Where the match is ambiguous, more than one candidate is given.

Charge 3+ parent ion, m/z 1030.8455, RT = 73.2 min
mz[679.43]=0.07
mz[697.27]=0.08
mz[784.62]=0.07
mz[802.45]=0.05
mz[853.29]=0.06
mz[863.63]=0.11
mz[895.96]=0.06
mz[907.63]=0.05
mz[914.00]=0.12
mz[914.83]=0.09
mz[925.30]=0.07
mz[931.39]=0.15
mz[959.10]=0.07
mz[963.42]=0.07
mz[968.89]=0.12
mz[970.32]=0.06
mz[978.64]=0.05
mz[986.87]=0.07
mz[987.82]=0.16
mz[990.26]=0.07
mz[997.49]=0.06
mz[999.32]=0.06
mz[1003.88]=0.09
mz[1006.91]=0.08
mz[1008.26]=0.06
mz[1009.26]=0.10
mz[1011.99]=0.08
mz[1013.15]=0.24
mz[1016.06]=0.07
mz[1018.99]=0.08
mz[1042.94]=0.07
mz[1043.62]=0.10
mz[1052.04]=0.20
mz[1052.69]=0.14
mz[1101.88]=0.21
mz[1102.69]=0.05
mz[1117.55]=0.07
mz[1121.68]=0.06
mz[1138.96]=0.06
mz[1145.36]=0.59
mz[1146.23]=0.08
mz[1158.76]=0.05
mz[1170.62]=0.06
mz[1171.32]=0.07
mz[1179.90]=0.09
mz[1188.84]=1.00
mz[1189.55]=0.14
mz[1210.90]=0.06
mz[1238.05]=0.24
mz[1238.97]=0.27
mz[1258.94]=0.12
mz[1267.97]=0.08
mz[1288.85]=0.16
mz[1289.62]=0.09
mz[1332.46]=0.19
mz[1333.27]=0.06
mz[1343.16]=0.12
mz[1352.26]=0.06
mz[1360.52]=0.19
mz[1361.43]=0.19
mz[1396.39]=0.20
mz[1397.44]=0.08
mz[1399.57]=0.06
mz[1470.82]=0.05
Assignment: DAIAGSTVSSVEM(ox)TPFESIEHISEPVITK (99%)
Mods: oxidation on M13 | Molecular formula: C134H216N32O49S | Calculated mass: 3089.5115 Da | Explained intensity: 47% | Cleavages seen: 12 of 28 | Protein's organism: Haloferax volcanii | Precursor neutral mass: 3089.515 Da
Fragment annotation: 697.27 (b8-H2O) | 802.45 (b9) | 863.63 (y15^2) | 931.39 (y26^3) | 968.89 (y27^3) | 987.82 (y17^2) | 1052.04 (y18^2) | 1101.88 (y19^2) | 1117.55 (b12) | 1145.36 (y20^2) | 1188.84 (y21^2) | 1238.05 (y22^2) | 1288.85 (y23^2) | 1332.46 (y24^2) | 1360.52 (y25^2) | 1396.39 (y26^2)

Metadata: The sample was obtained from Haloferax volcanii. The study characterises the small RNA s479 of the halophilic archaeon Haloferax volcanii by comparing a s479 deletion strain with the wild type. Triplicate cultures of each strain were split into cytosolic and membrane fractions, and each fraction was analysed by label-free GeLC-MS/MS to find proteins under s479 control. Proteolytic enzyme: trypsin. Spectra were acquired by CID fragmentation; the instrument was LTQ Orbitrap Velos. Expect fragment mass errors of up to 0.5 m/z.